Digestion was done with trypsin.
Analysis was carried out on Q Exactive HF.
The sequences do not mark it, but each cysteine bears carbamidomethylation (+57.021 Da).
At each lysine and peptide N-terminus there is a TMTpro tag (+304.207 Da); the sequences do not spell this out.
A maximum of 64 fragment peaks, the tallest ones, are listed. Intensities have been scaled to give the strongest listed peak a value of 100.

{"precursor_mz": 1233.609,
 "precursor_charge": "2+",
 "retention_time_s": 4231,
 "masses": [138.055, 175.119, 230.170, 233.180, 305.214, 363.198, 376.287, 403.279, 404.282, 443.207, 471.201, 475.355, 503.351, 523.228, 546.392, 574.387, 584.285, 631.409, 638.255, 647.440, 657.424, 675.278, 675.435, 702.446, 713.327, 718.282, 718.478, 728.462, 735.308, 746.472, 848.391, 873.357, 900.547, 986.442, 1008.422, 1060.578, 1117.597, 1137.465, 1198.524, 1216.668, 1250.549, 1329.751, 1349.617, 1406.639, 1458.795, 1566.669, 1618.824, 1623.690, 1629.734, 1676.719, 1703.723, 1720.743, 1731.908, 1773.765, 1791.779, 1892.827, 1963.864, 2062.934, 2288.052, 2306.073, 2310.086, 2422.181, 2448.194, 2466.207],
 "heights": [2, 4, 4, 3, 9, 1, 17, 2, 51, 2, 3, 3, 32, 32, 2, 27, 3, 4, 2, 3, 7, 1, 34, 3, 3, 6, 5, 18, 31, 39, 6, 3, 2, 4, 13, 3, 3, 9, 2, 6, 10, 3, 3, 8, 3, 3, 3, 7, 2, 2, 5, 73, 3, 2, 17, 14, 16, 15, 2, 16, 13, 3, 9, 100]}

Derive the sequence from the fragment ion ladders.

Neutral mass 2465.203 Da (precursor m/z 1233.609, 2+).

From the C-terminus, the y series, with water plus one proton (19.018) as its origin:
y1 175.119: +156.101 = R
y3 363.198: +188.079 = a gap, perhaps G + M, or S + T
y4 523.228: +160.030 = C(+57.02)
y5 638.255: +115.027 = D
y6 735.308: +97.053 = P
y7 848.391: +113.083 = L/I
y8 1008.422: +160.031 = C(+57.02)
y9 1137.465: +129.043 = E
y10 1250.549: +113.084 = L/I
y11 1349.617: +99.068 = V
y12 1406.639: +57.022 = G
y13 1566.669: +160.030 = C(+57.02)
y14 1623.690: +57.021 = G
y15 1720.743: +97.053 = P
y16 1791.779: +71.036 = A
y17 1892.827: +101.048 = T
y18 1963.864: +71.037 = A
y19 2062.934: +99.070 = V
What remains between the final y ion and the whole peptide (MH+)? 403.28 = V with the terminal +304.21

b ladder, starting at 1.007 for a proton, read from the N-terminus:
b1 404.282: +403.275 = V with the terminal +304.21
b2 503.351: +99.069 = V
b3 574.387: +71.036 = A
b4 675.435: +101.048 = T
b5 746.472: +71.037 = A
b7 900.547: +154.075 = a gap, perhaps G + P
b8 1060.578: +160.031 = C(+57.02)
b9 1117.597: +57.019 = G
b10 1216.668: +99.071 = V
b11 1329.751: +113.083 = L/I
b12 1458.795: +129.044 = E
b13 1618.824: +160.029 = C(+57.02)
b14 1731.908: +113.084 = L/I

The steps fix VVATAPGCGVLECLPDC[gap 188.079]R, where a mass stands for residues that they leave open. Read L as L or I.

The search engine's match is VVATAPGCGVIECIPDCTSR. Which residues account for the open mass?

TS weighs 188.080, for the gap of 188.079.
Total: 2465.204 Da calculated, 2465.203 Da from the precursor.

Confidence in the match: 0.99
Peaks accounted for:
y1	175.119
whole tag	305.214
y3	363.198
a1	376.287
b1	404.282
int(PGCGV)	471.201
a2	475.355
b2	503.351
y4	523.228
a3	546.392
b3	574.387
int(PGCGVI)	584.285
y5	638.255
a4	647.440
b4-H2O	657.424
b4	675.435
y6-NH3	718.282
a5	718.478
b5-H2O	728.462
y6	735.308
b5	746.472
y7	848.391
b7	900.547
y8	1008.422
b8	1060.578
b9	1117.597
y9	1137.465
b10	1216.668
y10	1250.549
b11	1329.751
y11	1349.617
y12	1406.639
b12	1458.795
y13	1566.669
b13	1618.824
y14	1623.690
y15-NH3	1703.723
y15	1720.743
b14	1731.908
y16-H2O	1773.765
y16	1791.779
y17	1892.827
y18	1963.864
y19	2062.934
parent	2466.207